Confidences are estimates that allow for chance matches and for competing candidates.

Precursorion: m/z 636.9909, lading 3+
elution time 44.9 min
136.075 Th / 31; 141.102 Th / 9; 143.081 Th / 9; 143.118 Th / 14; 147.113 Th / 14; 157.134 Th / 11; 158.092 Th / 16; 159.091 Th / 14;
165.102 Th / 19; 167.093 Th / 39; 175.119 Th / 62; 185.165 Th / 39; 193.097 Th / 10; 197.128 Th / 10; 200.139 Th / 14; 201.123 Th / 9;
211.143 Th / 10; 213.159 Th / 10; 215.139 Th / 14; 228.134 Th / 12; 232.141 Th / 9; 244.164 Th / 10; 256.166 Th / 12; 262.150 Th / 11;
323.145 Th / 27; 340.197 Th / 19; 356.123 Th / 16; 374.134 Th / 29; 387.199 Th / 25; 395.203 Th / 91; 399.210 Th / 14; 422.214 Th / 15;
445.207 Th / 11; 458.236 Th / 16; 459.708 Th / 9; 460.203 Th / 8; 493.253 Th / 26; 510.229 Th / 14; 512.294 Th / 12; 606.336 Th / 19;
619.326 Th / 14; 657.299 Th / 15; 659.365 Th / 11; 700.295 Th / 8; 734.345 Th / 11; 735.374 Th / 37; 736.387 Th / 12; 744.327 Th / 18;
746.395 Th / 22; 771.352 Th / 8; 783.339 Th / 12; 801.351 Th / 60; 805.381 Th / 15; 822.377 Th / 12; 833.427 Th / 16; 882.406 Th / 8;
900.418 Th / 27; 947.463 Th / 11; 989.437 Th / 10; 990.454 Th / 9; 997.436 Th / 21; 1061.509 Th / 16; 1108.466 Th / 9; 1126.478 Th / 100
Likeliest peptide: [+57.0215]-HQVALEINNSSFLHSR
Match probability: 30%
Competing matches: H[+57.0215]QVALEINNSSFLHSR 5%
The doubt is over which residue is modified.
Precursor neutral mass: 1907.951 Da
Annotation (best match): 175.119 -> y1+, 262.150 -> y2+, 399.210 -> y3+, 512.294 -> y4+, 659.365 -> y5+, 746.395 -> y6+, 833.427 -> y7+, 947.463 -> y8+, 1061.509 -> y9+, 323.145 -> b2+, 422.214 -> b3+, 493.253 -> b4+, 606.336 -> b5+, 735.374 -> b6+, 158.092 -> y1-NH3+, 167.093 -> a1+

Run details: Species of origin: Escherichia coli. Peptides were generated by digestion with trypsin. Instrument: Q Exactive; fragmentation: HCD.